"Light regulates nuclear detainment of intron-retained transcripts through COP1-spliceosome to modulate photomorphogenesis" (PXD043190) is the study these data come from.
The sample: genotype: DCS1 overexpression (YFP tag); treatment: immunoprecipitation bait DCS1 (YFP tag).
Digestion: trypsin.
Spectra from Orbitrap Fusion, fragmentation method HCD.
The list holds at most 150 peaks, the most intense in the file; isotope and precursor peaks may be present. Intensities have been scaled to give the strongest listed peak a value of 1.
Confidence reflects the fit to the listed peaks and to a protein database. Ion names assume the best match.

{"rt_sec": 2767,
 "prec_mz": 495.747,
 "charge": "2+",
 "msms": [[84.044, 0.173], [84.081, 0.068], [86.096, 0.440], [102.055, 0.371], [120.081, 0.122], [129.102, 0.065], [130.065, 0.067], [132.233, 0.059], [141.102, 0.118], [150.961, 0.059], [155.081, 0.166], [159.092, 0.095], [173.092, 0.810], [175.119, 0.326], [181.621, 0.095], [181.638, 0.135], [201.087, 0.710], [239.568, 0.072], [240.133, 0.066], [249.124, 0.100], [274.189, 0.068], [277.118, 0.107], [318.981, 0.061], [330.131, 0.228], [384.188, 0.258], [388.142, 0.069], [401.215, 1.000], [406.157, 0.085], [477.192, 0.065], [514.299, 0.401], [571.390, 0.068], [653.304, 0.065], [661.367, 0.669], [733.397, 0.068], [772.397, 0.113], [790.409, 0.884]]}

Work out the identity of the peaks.
- 175.119: y1 +R
- 401.215: y3 +PE
- 514.299: y4 +L
- 661.367: y5 +F
- 790.409: y6 +E
- 201.087: b2 +AE
- 330.131: b3 +E
- 384.188: y3-NH3
- 772.397: y6-H2O
- 173.092: a2
- 249.124: int(EF-CO)
- 277.118: int(EF)
- 84.044: Imm-E-H2O
- 86.096: Imm-L/I
- 102.055: Imm-E
- 120.081: Imm-F

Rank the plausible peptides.
AEEFLPER - 99%

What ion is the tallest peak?
m/z 401.215, ion y3, the last 3 residues (PER), charge 1+.

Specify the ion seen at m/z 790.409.
At m/z 790.409: y6, corresponding to the last 6 residues (EFLPER), charge 1+.